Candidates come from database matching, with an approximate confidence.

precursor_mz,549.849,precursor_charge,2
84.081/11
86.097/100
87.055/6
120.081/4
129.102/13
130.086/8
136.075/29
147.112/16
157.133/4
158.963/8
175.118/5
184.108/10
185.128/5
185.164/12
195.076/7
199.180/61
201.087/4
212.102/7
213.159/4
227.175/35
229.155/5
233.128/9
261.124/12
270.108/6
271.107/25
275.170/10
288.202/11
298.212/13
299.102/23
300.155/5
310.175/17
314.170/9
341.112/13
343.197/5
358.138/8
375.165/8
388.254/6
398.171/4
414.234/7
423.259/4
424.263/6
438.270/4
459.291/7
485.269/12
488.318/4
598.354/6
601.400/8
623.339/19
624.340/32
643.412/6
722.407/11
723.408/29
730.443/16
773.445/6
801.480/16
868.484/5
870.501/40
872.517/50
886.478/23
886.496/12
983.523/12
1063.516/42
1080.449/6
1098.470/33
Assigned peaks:
| m/z | ion |
|---|---|
| 147.112 | y1 +K |
| 275.170 | y3 +AG |
| 388.254 | y4 +I |
| 459.291 | y5 +A |
| 643.412 | y7 +AL |
| 730.443 | y8 +S |
| 801.480 | y9 +A |
| 872.517 | y10 +A |
| 227.175 | b2 +LL |
| 298.212 | b3 +A |
| 129.102 | y1-H2O |
| 130.086 | y1-NH3 |
| 438.270 | b5-H2O |
| 199.180 | a2 |
| 343.197 | LAAS internal |
| 84.081 | immonium K-NH3 |
| 86.097 | immonium L/I |
Best match: LLAASALAIAGK
Assignment confidence: 0.99
Modifications: none
Explained intensity: 39%
Source protein: histidine kinase (NVIE_001040, A0A060HFY7)
Observed mass: 1097.683 Da
Stretches of unproven order: A6-L7, A10-G11

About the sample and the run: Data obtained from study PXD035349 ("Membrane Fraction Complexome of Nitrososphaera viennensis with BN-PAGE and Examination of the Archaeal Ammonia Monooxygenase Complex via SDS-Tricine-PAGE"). The specimen is from Nitrososphaera viennensis EN76. Experimental condition: strain: EN76; material: membrane fraction; medium: freshwater medium with ammonium chloride and pyruvate; setting: continuous bioreactor culture; extract: n-dodecyl-beta-D-maltoside solubilised membrane proteins, gel bands. Proteolysis: trypsin. Source instrument: Q Exactive HF. Processing: isotope clusters collapsed and converted to charge 1; other peaks left as measured.